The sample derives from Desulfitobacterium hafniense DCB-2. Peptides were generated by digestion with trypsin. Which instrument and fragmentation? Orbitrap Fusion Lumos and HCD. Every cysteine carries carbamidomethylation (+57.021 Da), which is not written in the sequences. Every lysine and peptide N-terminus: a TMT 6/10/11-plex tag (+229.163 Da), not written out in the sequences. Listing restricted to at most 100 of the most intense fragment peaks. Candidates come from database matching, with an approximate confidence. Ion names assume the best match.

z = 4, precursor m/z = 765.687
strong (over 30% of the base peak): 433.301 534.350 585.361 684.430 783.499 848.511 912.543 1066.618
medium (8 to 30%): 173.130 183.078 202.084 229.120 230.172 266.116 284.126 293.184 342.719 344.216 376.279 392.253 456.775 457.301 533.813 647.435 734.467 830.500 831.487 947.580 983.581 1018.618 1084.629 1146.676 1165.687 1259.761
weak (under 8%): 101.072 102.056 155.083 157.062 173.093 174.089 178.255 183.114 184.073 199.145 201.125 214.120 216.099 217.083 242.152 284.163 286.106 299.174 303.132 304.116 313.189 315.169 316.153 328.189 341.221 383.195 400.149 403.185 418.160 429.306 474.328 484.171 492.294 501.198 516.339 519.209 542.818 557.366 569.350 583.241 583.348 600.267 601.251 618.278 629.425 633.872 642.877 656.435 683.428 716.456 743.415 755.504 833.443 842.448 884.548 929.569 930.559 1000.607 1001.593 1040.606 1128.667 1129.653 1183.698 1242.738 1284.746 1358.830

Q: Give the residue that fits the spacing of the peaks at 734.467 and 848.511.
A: The distance between the peaks is 114.044, which fits the residue mass of asparagine (N), 114.043.

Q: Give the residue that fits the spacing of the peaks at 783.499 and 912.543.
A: Gap: 129.044 | Match: glutamate (E) | Residue mass: 129.043

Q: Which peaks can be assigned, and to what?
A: 376.279 [y(1) +K], 433.301 [y(2) +G], 534.350 [y(3) +T], 647.435 [y(4) +L], 734.467 [y(5) +S], 848.511 [y(6) +N], 947.580 [y(7) +V], 1018.618 [y(8) +A], 1146.676 [y(9) +Q], 1259.761 [y(10) +L], 1358.830 [y(11) +V], 344.216 [b(1) +N], 457.301 [b(2) +I], 585.361 [b(3) +Q], 684.430 [b(4) +V], 783.499 [b(5) +V], 912.543 [b(6) +E], 983.581 [b(7) +A], 1084.629 [b(8) +T], 1183.698 [b(9) +V], 1284.746 [b(10) +T], 516.339 [y(3)-H2O], 629.425 [y(4)-H2O], 716.456 [y(5)-H2O], 830.500 [y(6)-H2O], 831.487 [y(6)-NH3], 929.569 [y(7)-H2O], 930.559 [y(7)-NH3], 1000.607 [y(8)-H2O], 1001.593 [y(8)-NH3], 1128.667 [y(9)-H2O], 1129.653 [y(9)-NH3], 1242.738 [y(10)-NH3], 1066.618 [b(8)-H2O], 1165.687 [b(9)-H2O], 429.306 [a(2)], 557.366 [a(3)], 656.435 [a(4)], 755.504 [a(5)], 884.548 [a(6)], 155.083 [internal AT-H2O], 173.093 [internal AT], 173.130 [internal TV-CO], 174.089 [internal NS-CO], 183.114 [internal TV-H2O], 184.073 [internal NS-H2O], 199.145 [internal VV], 201.125 [internal TV], 202.084 [internal NS], 214.120 [internal VN], 216.099 [internal TN], 217.083 [internal SE], 229.120 [internal VE], 242.152 [internal IQ], 286.106 [internal SSE-H2O], 299.174 [internal QAV], 303.132 [internal TNS], 304.116 [internal SSE], 313.189 [internal LQA], 315.169 [internal VTN], 316.153 [internal SEV], 328.189 [internal VVE], 341.221 [internal IQV], 403.185 [internal SSEV], 418.160 [internal NSSE], 101.072 [immonium Q], 102.056 [immonium E], 230.172 [cleaved tag]

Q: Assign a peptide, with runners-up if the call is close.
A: NIQVVEATVTNSSEVLQAVNSLTGK (prob. 99%)

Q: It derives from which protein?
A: ABC transporter substrate-binding protein (Dhaf_4553, B8FWQ6), residues 194 to 218.

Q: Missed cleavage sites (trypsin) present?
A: There are none.

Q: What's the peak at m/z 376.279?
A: m/z 376.279 corresponds to y(1), i.e. the last residue (K), charge 1+.

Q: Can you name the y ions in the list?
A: y1, y2, y3, y4, y5, y6, y7, y8, y9, y10 and y11.